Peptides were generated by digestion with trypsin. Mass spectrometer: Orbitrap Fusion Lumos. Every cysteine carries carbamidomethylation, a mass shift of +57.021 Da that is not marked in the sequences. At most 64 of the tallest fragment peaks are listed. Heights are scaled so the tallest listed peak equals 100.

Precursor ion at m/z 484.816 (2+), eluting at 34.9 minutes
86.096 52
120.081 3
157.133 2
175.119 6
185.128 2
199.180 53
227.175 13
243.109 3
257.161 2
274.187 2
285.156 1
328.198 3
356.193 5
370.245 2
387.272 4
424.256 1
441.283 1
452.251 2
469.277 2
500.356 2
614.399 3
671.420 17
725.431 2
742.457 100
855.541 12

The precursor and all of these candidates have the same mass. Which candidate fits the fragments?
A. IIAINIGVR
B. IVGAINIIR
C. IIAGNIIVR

The answer is IIAGNIIVR, option C. Matched b and y ions stand at 6 for A, 2 for B and 10 for C.

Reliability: firm
Fragment annotation: [(175.119, "y1"), (274.187, "y2"), (387.272, "y3"), (500.356, "y4"), (614.399, "y5"), (671.420, "y6"), (742.457, "y7"), (855.541, "y8"), (227.175, "b2"), (469.277, "b5"), (257.161, "y2-NH3"), (370.245, "y3-NH3"), (725.431, "y7-NH3"), (452.251, "b5-NH3"), (199.180, "a2"), (441.283, "a5"), (157.133, "int(IA-CO)"), (185.128, "int(IA)"), (243.109, "int(AGN)"), (285.156, "int(GNI)"), (356.193, "int(IAGN)"), (86.096, "Imm-L/I")]